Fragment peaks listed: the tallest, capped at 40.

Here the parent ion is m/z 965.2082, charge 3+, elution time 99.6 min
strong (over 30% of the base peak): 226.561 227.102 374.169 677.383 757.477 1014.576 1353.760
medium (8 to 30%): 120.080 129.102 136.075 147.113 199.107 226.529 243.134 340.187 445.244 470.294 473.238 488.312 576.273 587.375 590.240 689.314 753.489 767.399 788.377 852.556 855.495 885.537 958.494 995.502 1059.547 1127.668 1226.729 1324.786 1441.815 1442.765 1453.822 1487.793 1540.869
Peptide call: TDPEFVVGLLKLEVPEIEQGIVEIVK
Match probability: 99%
Mods: none
Theoretical neutral mass: 2892.6100 Da
Error: -2.5 ppm
Intensity explained: 68%
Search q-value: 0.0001
Organism: Fervidobacterium pennivorans
Matched peaks: 120.080 is imm. F, 129.102 is y1-H2O, 147.113 is y1, 199.107 is int. PE-CO, 227.102 is int. PE, 243.134 is int. LE, 340.187 is int. PEI, 374.169 is int. PEF, 470.294 is y4-H2O, 473.238 is int. PEFV, 488.312 is y4, 587.375 is y5, 590.240 is b5, 677.383 is y12 2+, 689.314 is b6, 757.477 is y7, 788.377 is b7, 885.537 is y8, 958.494 is b9, 1014.576 is y9, 1127.668 is y10, 1353.760 is y12, 1441.815 is b13, 1540.869 is b14

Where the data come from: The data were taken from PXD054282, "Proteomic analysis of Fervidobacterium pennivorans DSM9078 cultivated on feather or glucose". The sample is from Fervidobacterium pennivorans DSM 9078. The sample: strain: DSM 9078; genome: CP003260. The protease here was trypsin. Data were collected on Orbitrap Exploris 480.